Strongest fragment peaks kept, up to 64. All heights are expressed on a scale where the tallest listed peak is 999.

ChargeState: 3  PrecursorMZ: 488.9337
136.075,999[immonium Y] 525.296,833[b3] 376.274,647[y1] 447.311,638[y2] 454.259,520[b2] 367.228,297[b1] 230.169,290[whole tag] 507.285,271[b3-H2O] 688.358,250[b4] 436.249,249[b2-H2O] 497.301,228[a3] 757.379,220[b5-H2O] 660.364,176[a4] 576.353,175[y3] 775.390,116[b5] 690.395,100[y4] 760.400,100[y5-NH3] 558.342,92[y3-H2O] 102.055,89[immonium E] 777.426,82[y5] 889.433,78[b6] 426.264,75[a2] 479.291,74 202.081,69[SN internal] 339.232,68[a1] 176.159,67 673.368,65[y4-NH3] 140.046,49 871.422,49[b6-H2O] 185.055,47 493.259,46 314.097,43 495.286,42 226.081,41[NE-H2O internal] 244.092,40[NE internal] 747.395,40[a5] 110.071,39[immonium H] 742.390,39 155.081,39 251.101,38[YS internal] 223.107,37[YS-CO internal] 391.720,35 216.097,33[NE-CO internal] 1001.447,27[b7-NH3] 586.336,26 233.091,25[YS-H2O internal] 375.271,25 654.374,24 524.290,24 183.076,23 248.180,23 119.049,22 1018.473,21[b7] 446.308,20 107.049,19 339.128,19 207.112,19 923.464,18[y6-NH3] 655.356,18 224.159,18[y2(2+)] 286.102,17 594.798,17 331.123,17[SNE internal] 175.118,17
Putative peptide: [TMT6plex]-HSAYSNEAK[TMT6plex] - 99%
Modifications: a TMT 6/10/11-plex tag on the N-terminus and a TMT 6/10/11-plex tag on K9 | Calculated mass: 1463.7774 Da | Precursor mass error: +1.3 ppm | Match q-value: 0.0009 | Source protein: DUF885 domain-containing protein (NEMVEDRAFT_v1g216393, A7SRP0) | Position in protein: 54-62 | Species: Nematostella vectensis | Measured neutral mass: 1463.779 Da

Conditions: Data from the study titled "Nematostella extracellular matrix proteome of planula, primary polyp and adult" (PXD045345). The biological material was derived from Nematostella vectensis. Sample conditions: material: decellularized mesoglea (extracellular matrix). Peptides were produced with trypsin as the protease. Run on Q Exactive.